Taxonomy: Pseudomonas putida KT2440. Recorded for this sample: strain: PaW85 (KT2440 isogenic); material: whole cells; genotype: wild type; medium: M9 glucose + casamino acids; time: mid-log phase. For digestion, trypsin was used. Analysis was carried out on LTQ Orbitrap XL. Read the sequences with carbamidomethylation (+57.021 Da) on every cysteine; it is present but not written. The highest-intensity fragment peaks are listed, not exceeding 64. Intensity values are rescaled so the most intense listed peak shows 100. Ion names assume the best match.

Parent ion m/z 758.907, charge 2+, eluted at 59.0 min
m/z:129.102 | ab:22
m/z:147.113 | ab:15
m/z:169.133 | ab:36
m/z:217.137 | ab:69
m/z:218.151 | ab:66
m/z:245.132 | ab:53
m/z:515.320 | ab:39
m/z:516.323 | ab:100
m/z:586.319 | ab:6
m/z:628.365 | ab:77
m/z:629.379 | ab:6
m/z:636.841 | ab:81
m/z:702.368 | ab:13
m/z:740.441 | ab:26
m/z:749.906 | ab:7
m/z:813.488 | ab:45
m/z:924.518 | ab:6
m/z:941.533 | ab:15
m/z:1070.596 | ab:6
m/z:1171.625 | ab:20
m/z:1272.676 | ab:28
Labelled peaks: 129.10 (y1-H2O); 147.11 (y1); 217.14 (a2); 218.15 (y2); 245.13 (b2); 586.32 (y11^2); 628.37 (y6); 636.84 (y12^2); 702.37 (y13^2); 749.91 (p-H2O^2); 813.49 (y8); 924.52 (y9-NH3); 941.53 (y9); 1070.60 (y10); 1171.63 (y11); 1272.68 (y12)
Best candidate: LMTTEQGKPLAEAK - 99%
Formula: C65H113N17O22S | Matched intensity: 72% | Bond coverage: 9 of 13 | Source protein: Glutarate-semialdehyde dehydrogenase (davD, Q88RC0) | Residues: 93-106 | Taxon: Pseudomonas putida